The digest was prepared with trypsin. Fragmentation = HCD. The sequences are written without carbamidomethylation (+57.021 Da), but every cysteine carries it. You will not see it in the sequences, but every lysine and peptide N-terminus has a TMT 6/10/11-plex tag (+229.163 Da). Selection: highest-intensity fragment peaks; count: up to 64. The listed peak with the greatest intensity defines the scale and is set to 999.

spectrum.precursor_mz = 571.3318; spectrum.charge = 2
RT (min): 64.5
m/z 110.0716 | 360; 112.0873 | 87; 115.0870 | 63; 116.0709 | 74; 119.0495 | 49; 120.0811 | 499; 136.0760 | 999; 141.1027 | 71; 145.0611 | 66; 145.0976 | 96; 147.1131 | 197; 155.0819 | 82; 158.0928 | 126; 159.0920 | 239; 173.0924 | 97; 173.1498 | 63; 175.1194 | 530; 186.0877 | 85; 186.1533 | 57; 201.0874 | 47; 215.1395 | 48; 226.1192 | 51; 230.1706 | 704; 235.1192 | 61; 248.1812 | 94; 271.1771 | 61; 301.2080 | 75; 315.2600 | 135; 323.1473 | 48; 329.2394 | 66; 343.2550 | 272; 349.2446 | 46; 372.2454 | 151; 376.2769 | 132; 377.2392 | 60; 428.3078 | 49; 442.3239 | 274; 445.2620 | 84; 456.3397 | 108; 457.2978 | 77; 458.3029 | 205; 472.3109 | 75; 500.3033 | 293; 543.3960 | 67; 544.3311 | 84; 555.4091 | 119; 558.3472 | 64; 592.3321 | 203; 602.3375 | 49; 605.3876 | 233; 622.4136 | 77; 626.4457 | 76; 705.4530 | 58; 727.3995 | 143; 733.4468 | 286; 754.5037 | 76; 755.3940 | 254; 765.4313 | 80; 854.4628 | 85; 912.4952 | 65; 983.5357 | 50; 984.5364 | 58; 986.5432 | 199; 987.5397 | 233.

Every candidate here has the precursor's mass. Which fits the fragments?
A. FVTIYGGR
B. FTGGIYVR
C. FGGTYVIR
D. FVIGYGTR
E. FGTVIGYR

Selected: C, FGGTYVIR. Matching b and y ions: 3 for A, 4 for B, 6 for C, 3 for D and 3 for E.

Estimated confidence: 0.95
Fragment assignments:
Y immonium: 136.0760
intact tag: 230.1706
y1: 175.1194
F immonium: 120.0811
b5: 755.3940
b4: 592.3321
a5: 727.3995
y1-NH3: 158.0928
R-NH3 immonium: 112.0873
b6: 854.4628
y7: 765.4313
y2-NH3: 271.1771
b1: 377.2392
a1: 349.2446